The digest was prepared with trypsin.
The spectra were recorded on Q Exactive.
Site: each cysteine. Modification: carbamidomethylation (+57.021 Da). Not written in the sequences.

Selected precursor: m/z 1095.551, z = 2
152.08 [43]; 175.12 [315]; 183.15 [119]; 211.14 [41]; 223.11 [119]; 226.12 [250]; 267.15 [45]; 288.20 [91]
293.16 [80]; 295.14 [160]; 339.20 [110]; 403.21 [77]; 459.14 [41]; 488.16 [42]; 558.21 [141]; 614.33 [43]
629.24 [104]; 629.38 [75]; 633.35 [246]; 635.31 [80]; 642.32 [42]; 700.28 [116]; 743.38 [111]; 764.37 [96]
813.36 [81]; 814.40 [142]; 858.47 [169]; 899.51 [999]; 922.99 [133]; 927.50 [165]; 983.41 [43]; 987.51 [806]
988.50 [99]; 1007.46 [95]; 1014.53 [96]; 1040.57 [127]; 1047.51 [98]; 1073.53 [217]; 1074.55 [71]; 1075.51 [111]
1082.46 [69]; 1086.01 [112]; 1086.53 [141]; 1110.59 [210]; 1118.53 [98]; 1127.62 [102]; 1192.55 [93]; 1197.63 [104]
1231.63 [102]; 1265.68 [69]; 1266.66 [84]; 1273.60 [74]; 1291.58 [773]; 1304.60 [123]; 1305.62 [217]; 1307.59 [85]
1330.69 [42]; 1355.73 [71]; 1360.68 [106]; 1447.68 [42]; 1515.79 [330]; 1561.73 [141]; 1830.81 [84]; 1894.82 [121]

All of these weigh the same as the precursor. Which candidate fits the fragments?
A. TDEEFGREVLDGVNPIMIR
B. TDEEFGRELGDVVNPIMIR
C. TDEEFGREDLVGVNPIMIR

It is A, TDEEFGREVLDGVNPIMIR. b and y ions with a match: 13 for A, 9 for B and 11 for C.

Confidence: almost certain
What each peak is: 175.12 (y1), 183.15 (int PI-CO), 211.14 (int PI), 288.20 (y2), 629.38 (y5), 858.47 (y15^2+), 899.51 (y8), 922.99 (y16^2+), 987.51 (y17^2+), 1014.53 (y9), 1086.53 (precursor-H2O^2+), 1110.59 (y10-NH3), 1127.62 (y10), 1291.58 (b11), 1355.73 (y12), 1447.68 (b13), 1561.73 (b14)